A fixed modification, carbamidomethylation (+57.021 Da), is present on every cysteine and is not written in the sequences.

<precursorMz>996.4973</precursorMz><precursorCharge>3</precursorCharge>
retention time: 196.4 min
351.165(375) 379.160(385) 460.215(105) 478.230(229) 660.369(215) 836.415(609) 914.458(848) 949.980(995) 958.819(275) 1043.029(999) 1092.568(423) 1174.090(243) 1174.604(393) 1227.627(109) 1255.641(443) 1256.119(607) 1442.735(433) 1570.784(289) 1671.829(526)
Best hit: SSGFVYYVSVAGVTGAGSATTEHVTEAIAR
P(correct): 90%
Also possible: n/a
PTMs: none
Molecular formula: C131H203N35O45
Monoisotopic mass: 2986.4672 Da
Intensity explained: 85%
Backbone bonds with an ion: 12 of 29
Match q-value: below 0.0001
Source protein: Tryptophan synthase alpha chain (trpA, Q88RP7)
Location: 170-199
Neutral mass: 2986.470 Da
Residues the ladder does not order: S1-F4, S9-V10, G12-V13, G15-A16, G17-A19, T20-V24, T25-R30
Labelled peaks:
- y(6), 660.369
- y(11), 1227.627
- y(14), 1442.735
- y(16), 1570.784
- y(17), 1671.829
- y(17)++, 836.415
- y(19)++, 914.458
- y(20)++, 949.980
- y(22)++, 1043.029
- y(23)++, 1092.568
- y(24)++, 1174.090
- y(25)++, 1255.641
- b(4), 379.160
- b(5), 478.230
- b(5)-H2O, 460.215
- a(4), 351.165

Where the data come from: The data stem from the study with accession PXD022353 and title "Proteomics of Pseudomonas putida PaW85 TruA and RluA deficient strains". organism=Pseudomonas putida KT2440. The sample: strain: PaW85 (KT2440 isogenic); material: whole cells; genotype: rluA deletion; medium: M9 glucose + casamino acids; time: mid-log phase. Digestion: trypsin. MS used: LTQ Orbitrap XL.